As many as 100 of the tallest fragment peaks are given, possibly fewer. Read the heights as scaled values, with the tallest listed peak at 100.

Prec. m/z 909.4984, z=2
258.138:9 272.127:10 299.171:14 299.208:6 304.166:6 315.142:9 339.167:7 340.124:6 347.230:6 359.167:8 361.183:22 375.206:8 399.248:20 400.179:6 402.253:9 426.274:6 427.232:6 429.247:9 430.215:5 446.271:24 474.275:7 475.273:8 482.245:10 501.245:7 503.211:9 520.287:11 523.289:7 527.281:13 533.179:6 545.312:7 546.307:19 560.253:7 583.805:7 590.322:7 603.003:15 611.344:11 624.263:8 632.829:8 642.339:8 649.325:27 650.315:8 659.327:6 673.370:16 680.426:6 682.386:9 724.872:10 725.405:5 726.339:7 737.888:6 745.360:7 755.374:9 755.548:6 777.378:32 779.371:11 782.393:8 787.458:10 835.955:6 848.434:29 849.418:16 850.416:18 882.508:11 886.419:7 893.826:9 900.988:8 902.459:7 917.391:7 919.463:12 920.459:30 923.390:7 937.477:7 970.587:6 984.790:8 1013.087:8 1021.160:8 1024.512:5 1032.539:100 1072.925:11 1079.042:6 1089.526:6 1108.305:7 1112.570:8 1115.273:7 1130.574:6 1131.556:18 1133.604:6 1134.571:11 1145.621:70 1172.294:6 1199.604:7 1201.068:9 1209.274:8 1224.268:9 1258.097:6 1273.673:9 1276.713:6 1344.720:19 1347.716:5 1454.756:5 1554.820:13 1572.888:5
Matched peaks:
| m/z | ion |
|---|---|
| 520.29 | y4 |
| 649.33 | y5 |
| 777.38 | y6 |
| 848.43 | y7 |
| 919.46 | y8 |
| 1032.54 | y9 |
| 1145.62 | y10 |
| 1273.67 | y11 |
| 1344.72 | y12 |
| 835.96 | y16 2+ |
| 304.17 | b3 |
| 361.18 | b4 |
| 474.28 | b5 |
| 545.31 | b6 |
| 673.37 | b7 |
| 970.59 | b10 |
| 1554.82 | y15-NH3 |
| 882.51 | b9-NH3 |
| 900.99 | precursor-NH3 2+ |
| 299.17 | internal-GGIA |
| 426.27 | internal-IAQI |
Assignment: FVGGIAQIIAAQEEMLK
Conf.: 0.99
Modified residues: none
Molecular formula: C82H136N20O24S
Calculated monoisotopic mass: 1816.9757 Da
Bond coverage: 12 of 16
Source protein: Talin 2 (Tln2, A0A1L1SQ51)
Residues: 2496-2512
Species: Mus musculus
Neutral mass: 1816.982 Da
Residues whose order the peaks leave open: V2-G3, E14-K17

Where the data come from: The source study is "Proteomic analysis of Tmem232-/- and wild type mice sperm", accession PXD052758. The biological source of the sample is Mus musculus. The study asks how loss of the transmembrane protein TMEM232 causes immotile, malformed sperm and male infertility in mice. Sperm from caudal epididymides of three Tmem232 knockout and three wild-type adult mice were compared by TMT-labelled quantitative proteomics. Sample details: material: sperm from caudal epididymis; time: 8 weeks old; multiplexed genotypes: Tmem232 knockout and wild type. Digest: trypsin. Measurements were performed with timsTOF Pro as the instrument. Fragments with a clear isotope pattern were recalculated as singly charged ions.